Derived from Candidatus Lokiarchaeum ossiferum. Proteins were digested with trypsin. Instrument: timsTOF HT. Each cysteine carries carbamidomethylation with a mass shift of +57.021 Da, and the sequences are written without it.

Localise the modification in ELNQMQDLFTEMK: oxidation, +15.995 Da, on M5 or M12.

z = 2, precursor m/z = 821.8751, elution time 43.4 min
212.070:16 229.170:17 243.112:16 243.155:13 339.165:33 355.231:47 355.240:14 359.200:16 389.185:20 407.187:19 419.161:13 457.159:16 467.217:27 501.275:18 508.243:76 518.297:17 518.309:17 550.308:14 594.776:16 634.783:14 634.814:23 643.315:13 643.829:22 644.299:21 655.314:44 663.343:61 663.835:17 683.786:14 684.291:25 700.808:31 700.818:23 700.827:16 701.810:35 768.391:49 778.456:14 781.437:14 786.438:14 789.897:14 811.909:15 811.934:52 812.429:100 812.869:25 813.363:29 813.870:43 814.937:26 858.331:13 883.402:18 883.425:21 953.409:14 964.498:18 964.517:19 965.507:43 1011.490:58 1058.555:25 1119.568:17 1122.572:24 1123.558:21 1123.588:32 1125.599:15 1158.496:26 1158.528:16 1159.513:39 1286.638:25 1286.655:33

site: M5 | peptide: ELNQM[Oxidation]QDLFTEMK. When tested against y4 at 508.243, y6 at 768.391 and y8 at 1011.490, the placement at M5 holds and the placement at M12 does not.

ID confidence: high
Ions assigned:
  339.165 b3-H2O
  389.185 y3-H2O
  467.217 b4-H2O
  508.243 y4
  634.783 y10-H2O++
  655.314 y5
  700.808 y11++
  768.391 y6
  812.869 precursor-H2O++
  813.363 precursor-NH3++
  813.870 precursor-NH3++ 13C
  858.331 b7-NH3
  883.425 y7
  1011.490 y8
  1158.528 y9